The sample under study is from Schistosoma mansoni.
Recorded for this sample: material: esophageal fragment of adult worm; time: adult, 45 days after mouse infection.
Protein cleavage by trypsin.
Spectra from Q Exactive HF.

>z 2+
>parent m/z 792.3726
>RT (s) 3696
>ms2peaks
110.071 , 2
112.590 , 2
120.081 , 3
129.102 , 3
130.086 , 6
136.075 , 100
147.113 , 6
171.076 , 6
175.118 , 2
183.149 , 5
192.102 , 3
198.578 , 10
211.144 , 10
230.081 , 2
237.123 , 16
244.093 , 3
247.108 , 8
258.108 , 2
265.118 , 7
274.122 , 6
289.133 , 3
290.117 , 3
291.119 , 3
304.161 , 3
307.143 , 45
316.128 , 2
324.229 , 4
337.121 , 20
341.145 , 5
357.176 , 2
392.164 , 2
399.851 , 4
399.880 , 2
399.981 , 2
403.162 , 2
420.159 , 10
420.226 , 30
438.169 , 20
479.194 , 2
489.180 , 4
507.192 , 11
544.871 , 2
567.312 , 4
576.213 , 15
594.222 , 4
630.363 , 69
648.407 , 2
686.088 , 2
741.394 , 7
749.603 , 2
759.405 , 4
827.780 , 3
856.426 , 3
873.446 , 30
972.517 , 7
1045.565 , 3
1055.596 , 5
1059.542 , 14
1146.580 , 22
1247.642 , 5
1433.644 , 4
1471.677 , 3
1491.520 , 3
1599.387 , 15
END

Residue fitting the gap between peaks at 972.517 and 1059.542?
A gap of 87.025 fits serine (S), residue mass 87.032.

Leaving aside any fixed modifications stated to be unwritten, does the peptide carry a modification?
Yes. On the peptide: acetylation on the N-terminus and carbamidomethylation on C12.

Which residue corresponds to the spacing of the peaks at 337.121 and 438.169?
Delta = 101.048; match: threonine (T) (residue mass 101.048).

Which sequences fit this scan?
(ac)-MYTSSVNEPIIC(cam)K
Estimated confidence: firm, 99%
Alternatives: -

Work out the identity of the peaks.
147.113 is y1; 307.143 is y2; 420.226 is y3; 630.363 is y5; 759.405 is y6; 873.446 is y7; 972.517 is y8; 1059.542 is y9; 1146.580 is y10; 337.121 is b2; 438.169 is b3; 129.102 is y1-H2O; 130.086 is y1-NH3; 289.133 is y2-H2O; 290.117 is y2-NH3; 741.394 is y6-H2O; 856.426 is y7-NH3; 420.159 is b3-H2O; 507.192 is b4-H2O; 594.222 is b5-H2O; 183.149 is PI-CO internal; 211.144 is PI internal; 237.123 is YT-CO internal; 244.093 is NE internal; 247.108 is YT-H2O internal; 265.118 is YT internal; 274.122 is IC(cam) internal; 324.229 is PII internal; 341.145 is NEP internal; 136.075 is Imm-Y

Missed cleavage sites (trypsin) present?
The peptide contains none.

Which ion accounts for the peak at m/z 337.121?
The peak at m/z 337.121 is b2: the first 2 residues (MY), charge 1+.

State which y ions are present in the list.
y1, y2, y3, y5, y6, y7, y8, y9 and y10.

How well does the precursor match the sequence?
Theoretical m/z = 792.3758, thus error = -4.1 ppm.